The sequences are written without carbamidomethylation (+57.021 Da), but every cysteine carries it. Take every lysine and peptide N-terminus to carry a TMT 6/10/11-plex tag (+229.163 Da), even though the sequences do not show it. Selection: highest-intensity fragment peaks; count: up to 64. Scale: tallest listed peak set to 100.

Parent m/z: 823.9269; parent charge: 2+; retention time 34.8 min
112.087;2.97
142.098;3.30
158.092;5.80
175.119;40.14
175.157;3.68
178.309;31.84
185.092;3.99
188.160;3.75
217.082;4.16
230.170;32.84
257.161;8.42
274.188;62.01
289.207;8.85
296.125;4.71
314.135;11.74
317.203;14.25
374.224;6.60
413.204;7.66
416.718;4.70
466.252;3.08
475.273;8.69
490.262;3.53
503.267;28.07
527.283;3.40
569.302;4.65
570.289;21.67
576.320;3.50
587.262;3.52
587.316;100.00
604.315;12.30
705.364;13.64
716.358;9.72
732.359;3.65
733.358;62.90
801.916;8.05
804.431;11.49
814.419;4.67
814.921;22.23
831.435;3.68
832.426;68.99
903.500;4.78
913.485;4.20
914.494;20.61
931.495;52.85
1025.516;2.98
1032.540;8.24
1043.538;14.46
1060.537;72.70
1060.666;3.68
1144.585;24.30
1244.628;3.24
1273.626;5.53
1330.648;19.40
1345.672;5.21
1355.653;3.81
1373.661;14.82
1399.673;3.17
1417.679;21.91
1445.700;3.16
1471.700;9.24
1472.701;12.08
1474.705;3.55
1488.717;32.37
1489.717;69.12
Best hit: SGETEVVEPSEVR, 99%
Modified residues: only the fixed ones; Measured neutral mass: 1645.839 Da; Order not fixed by the main ion series: none
What each peak is: 112.087 -> immonium R-NH3, 158.092 -> y1-NH3, 175.119 -> y1, 185.092 -> internal PS, 217.082 -> internal SE, 230.170 -> intact tag, 257.161 -> y2-NH3, 274.188 -> y2, 289.207 -> a1, 296.125 -> internal EPS-H2O, 314.135 -> internal EPS, 317.203 -> b1, 374.224 -> b2, 413.204 -> internal VEPS, 475.273 -> a3, 490.262 -> y4, 503.267 -> b3, 569.302 -> y5-H2O, 570.289 -> y5-NH3, 576.320 -> a4, 587.316 -> y5, 604.315 -> b4, 705.364 -> a5, 716.358 -> y6, 733.358 -> b5, 804.431 -> a6, 814.419 -> b6-H2O, 814.921 -> parent-H2O++, 832.426 -> b6, 903.500 -> a7, 913.485 -> b7-H2O, 914.494 -> y8, 931.495 -> b7, 1032.540 -> a8, 1043.538 -> y9, 1060.537 -> b8, 1144.585 -> y10, 1244.628 -> b10, 1273.626 -> y11, 1330.648 -> y12, 1345.672 -> a11, 1355.653 -> b11-H2O, 1373.661 -> b11

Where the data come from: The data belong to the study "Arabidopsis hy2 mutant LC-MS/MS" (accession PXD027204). Organism of origin: Arabidopsis thaliana. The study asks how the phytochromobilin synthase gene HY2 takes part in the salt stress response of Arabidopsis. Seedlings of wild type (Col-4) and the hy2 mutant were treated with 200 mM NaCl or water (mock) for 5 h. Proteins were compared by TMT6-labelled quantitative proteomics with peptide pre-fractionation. Sample details: strain: Col-4; material: seedlings; genotype: wild type; medium: half-strength Murashige and Skoog, 1% sucrose, agar; fraction: 5. The sample was digested using trypsin. Instrument: Orbitrap Fusion Lumos; fragmentation: HCD.